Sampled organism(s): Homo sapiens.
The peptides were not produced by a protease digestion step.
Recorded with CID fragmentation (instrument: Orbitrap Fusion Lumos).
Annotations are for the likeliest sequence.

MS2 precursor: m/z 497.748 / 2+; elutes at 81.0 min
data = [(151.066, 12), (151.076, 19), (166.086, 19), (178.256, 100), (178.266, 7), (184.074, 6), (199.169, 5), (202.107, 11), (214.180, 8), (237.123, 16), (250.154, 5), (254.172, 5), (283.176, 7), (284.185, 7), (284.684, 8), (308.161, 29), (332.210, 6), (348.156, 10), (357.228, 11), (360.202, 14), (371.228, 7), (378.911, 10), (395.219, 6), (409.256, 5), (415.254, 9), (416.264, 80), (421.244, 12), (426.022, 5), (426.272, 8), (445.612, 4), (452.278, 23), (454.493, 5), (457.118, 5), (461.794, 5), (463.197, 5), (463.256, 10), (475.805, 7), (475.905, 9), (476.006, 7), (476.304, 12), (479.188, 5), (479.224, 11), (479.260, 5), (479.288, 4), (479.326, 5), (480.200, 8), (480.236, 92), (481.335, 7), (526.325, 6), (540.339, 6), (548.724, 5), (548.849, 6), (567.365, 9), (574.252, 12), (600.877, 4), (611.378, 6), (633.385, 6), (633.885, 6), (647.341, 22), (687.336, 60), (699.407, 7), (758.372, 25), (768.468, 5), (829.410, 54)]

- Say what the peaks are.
  166.086  y1
237.123  y2
308.161  y3
348.156  b3
421.244  y4
574.252  b5
647.341  y6
687.336  b6
758.372  b7
829.410  b8

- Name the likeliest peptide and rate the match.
  * AEFPELAAF (prob. 99%)

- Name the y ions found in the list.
  y1, y2, y3, y4 and y6.

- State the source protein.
  Uncharacterized protein KIAA1755 (KIAA1755, Q5JYT7), residues 922 to 930.

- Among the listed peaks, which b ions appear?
  b3, b5, b6, b7 and b8.

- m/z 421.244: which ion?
  The m/z 421.244 peak is y4, meaning the last 4 residues (LAAF), charge 1+.